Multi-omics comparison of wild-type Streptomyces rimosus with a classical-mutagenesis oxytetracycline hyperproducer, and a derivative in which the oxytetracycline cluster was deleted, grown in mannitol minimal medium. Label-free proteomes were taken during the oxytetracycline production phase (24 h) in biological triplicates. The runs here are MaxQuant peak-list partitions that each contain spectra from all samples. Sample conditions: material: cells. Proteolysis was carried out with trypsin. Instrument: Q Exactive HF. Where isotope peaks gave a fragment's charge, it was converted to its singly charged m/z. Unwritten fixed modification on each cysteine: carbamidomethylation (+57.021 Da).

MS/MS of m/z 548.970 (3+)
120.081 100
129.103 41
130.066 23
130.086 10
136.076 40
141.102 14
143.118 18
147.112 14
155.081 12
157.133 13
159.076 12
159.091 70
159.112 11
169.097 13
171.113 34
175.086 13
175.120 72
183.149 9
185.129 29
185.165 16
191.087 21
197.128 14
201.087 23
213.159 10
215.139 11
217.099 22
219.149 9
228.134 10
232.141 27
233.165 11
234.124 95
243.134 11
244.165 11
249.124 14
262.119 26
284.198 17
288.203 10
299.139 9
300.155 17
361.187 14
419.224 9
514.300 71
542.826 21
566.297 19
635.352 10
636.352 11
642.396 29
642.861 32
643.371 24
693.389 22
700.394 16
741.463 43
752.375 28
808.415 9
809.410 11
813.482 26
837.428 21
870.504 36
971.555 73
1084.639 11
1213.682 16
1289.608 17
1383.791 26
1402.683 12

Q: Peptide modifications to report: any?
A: Modifications to report: none.

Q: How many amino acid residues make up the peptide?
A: 14 residues.

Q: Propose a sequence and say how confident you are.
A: NFVAELTEVKPLER, probability 99%

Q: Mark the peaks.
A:
120.081 F immonium
234.124 a2
971.555 y8
175.120 y1
514.300 y4
741.463 y6
870.504 y7
171.113 internal VA
642.861 y11^2+
642.396 y5
262.119 b2
1383.791 y12
201.087 internal AE
542.826 y9^2+
143.118 internal VA-CO
300.155 internal VAE
1213.682 y10
197.128 internal LT-H2O
361.187 b3
1084.639 y9
243.134 internal EL
215.139 internal LT

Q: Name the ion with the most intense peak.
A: m/z 120.081 = F immonium; the immonium ion of phenylalanine.

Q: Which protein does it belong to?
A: Polyketide cyclase / dehydrase and lipid transport (SRIMR7_39305, A0ABY3ZFH0), residues 58 to 71.

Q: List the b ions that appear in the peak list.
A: b2 and b3.

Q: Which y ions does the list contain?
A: y1, y4, y5, y6, y7, y8, y9, y10, y11 and y12.